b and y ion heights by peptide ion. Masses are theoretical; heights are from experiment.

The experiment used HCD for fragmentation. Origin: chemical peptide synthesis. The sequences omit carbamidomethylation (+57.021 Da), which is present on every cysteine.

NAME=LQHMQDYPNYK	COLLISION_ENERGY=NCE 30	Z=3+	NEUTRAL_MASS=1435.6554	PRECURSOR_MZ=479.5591
#           Product m/z intensity   assignment
1           147.113     110         y1
2           242.150     30          b2
3           261.140     220         y4 2+
4           310.176     210         y2
5           319.658     30          b5 2+
6           342.671     10          y5 2+
7           377.171     160         b6 2+
8           379.209     230         b3
9           424.219     140         y3
10          510.249     80          b4
11          521.272     999         y4
12          598.264     110         y9 2+
13          638.308     60          b5
14          662.293     30          y10 2+
15          684.335     220         y5
16          753.335     350         b6
17          799.362     140         y6
18          916.398     40          b7
19          927.421     60          y7
20          1058.461    80          y8
//

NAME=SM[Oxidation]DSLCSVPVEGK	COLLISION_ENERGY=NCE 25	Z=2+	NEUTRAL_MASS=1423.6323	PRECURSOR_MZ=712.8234
#           Product m/z intensity   assignment
1           147.113     20          y1
2           204.134     140         y2
3           235.075     190         b2
4           333.177     120         y3
5           350.102     120         b3
6           432.245     20          y4
7           437.134     120         b4
8           529.298     999         y5
9           550.218     70          b5
10          628.366     80          y6
11          669.307     10          y12 2+
12          710.248     50          b6
13          715.398     190         y7
14          797.280     20          b7
15          875.429     380         y8
16          896.349     130         b8
17          988.513     140         y9
18          1075.545    110         y10
19          1092.470    20          b10
20          1190.572    230         y11
21          1221.513    20          b11
//

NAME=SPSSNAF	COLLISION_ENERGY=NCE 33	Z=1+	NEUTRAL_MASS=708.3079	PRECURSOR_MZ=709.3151
#           Product m/z intensity   assignment
1           185.092     999         b2
2           237.123     210         y2
3           272.124     649         b3
4           359.156     220         b4
5           473.199     539         b5
6           544.236     789         b6
7           622.283     200         y6
//

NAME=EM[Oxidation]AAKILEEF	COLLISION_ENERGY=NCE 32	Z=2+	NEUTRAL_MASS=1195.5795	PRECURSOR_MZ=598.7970
#           Product m/z intensity   assignment
1           166.086     999         y1
2           277.085     100         b2
3           295.129     60          y2
4           348.122     70          b3
5           419.159     120         b4
6           660.339     60          b6
7           773.423     50          b7
8           778.435     60          y6
9           849.472     90          y7
10          902.465     120         b8
11          920.509     130         y8
12          1031.508    90          b9
//